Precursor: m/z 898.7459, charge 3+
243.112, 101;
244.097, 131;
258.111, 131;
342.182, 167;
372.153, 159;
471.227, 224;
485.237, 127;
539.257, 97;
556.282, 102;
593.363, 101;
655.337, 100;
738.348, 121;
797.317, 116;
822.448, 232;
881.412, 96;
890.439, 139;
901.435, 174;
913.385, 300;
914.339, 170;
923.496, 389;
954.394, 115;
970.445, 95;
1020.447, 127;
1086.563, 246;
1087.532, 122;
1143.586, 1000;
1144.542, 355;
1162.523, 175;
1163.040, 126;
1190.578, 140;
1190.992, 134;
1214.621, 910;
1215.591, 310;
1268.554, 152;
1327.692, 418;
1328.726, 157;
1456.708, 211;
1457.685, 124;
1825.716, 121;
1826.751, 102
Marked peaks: y7 at 954.394; y11 at 1268.554; y15++ at 913.385; y17++ at 1020.447; b5 at 372.153; b9-H2O at 738.348
Ranking:
* GGEAGPSVTLPC(+57.02)HYSGAVTSMC(+57.02)WNR (0.90)
Modifications: carbamidomethylation on C12 and carbamidomethylation on C22 | Precursor mass error: +13.9 ppm | Explained intensity: 12% | Cleavages seen: 5 of 24 | Protein: Hepatitis A virus cellular receptor 1 (HAVCR1, Q96D42) | Protein positions: 25-49

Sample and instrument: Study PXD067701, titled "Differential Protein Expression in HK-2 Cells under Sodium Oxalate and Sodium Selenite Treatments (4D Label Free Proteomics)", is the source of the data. The biological material was derived from Homo sapiens. Recorded for this sample: strain: HK-2; material: cells. Proteolytic enzyme: trypsin. Measured on Q Exactive (HCD).